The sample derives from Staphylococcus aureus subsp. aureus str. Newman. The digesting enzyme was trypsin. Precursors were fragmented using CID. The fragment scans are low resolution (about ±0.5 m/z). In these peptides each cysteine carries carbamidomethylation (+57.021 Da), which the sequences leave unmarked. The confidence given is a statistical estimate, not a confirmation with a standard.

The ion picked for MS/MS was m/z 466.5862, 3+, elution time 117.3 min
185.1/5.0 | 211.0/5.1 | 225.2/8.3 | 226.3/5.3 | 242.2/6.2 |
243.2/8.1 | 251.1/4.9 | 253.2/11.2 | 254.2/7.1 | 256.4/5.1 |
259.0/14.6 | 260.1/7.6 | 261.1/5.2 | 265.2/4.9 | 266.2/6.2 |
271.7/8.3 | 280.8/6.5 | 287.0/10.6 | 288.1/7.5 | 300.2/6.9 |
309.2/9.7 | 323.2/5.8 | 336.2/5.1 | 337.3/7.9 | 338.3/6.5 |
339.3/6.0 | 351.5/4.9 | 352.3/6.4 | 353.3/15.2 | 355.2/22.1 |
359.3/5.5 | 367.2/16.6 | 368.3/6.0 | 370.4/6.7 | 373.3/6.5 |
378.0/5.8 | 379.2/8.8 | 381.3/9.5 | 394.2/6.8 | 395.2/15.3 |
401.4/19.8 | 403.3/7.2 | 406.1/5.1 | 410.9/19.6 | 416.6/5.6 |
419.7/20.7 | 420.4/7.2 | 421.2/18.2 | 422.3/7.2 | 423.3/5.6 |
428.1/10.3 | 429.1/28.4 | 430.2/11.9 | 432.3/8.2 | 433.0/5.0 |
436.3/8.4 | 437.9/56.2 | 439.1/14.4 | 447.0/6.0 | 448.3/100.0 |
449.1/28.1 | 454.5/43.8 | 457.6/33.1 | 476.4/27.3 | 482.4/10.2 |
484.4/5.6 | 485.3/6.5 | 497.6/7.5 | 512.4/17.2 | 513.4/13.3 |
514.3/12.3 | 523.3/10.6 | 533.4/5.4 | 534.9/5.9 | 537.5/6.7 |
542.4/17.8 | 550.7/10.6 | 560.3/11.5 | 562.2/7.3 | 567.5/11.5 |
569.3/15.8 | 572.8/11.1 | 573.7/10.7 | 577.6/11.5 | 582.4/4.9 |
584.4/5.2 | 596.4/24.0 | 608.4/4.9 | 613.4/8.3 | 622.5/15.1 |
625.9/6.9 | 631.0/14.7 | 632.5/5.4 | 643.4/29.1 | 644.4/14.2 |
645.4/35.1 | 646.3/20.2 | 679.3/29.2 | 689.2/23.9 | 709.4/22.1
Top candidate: EMSVLELNDLVK(+8) (0.99)
Mods: a heavy SILAC label on K12 | Mass error: +0.3 ppm | Bond coverage: 9 of 11 | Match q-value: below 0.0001 | Protein's organism: Staphylococcus aureus | Neutral mass: 1396.737 Da | Order not fixed by the main ion series: E1-M2, S3-V4
Peak assignments: {"y3+": 367.2, "y4+": 482.4, "y5+": 596.4, "y6+": 709.4, "y6++": 355.2, "y7++": 419.7, "y8++": 476.4, "y10++": 569.3, "b5+": 560.3, "b6+": 689.2, "b10++": 572.8, "b11++": 622.5, "b4-H2O+": 429.1, "y3+ isotope": 368.3}